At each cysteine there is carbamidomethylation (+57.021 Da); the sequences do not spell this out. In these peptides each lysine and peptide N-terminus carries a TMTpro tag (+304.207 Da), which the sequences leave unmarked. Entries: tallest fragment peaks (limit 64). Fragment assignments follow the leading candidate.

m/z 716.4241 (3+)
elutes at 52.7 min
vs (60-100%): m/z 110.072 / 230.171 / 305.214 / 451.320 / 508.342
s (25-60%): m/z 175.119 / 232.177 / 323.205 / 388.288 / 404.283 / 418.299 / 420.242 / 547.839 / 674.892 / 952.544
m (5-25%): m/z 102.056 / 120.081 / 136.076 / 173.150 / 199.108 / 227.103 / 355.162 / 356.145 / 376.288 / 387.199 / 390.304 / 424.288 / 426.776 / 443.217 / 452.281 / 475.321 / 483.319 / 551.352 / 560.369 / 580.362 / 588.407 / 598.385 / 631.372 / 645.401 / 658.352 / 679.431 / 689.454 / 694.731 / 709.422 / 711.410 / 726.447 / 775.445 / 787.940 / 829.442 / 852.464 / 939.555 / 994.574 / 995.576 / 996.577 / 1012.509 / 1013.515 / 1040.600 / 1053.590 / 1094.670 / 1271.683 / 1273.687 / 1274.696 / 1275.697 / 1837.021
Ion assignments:
- 451.320: y1 +K
- 598.385: y2 +F
- 726.447: y3 +Q
- 952.544: y5 +PE
- 1053.590: y6 +T
- 420.242: b1 +D
- 426.776: b2^2 +K
- 483.319: b3^2 +I
- 1094.670: b4 +E
- 547.839: b4^2
- 711.410: b7^2 +TPE
- 775.445: b8^2 +Q
- 709.422: y3-17
- 355.162: internal PEQ
- 102.056: immonium E
- 120.081: immonium F
- 305.214: tag ion
Plausible peptides:
1) DKIETPEQFK, very strong
Mods: only the fixed ones; Theoretical neutral mass: 2146.2456 Da

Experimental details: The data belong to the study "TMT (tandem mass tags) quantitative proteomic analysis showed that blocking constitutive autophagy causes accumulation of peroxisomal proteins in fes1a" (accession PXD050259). The biological material was derived from Arabidopsis thaliana. Conditions of this sample: material: seedlings; medium: MS solid medium. Cleaved with trypsin. Instrument = Q Exactive HF; fragmentation = HCD.